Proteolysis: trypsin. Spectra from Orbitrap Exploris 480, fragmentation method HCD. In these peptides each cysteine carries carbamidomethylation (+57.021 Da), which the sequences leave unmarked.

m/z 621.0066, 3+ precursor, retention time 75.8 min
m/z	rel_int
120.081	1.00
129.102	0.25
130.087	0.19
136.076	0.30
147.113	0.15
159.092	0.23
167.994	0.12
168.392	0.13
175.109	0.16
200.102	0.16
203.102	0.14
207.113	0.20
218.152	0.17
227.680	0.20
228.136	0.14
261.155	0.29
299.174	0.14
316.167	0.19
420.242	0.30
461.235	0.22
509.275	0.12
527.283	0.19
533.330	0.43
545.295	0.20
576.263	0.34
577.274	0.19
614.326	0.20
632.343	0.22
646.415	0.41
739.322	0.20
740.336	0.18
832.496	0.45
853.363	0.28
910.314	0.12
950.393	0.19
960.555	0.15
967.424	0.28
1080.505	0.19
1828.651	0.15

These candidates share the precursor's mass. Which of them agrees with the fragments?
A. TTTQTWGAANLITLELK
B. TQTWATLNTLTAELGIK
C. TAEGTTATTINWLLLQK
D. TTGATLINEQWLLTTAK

It is D, TTGATLINEQWLLTTAK.

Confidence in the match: high
Ions assigned: 129.102: y1-H2O, 130.087: y1-NH3, 147.113: y1, 159.092: imm(W), 175.109: a2, 203.102: b2, 218.152: y2, 420.242: y4, 527.283: b6-H2O, 533.330: y5, 545.295: b6, 646.415: y6, 832.496: y7, 960.555: y8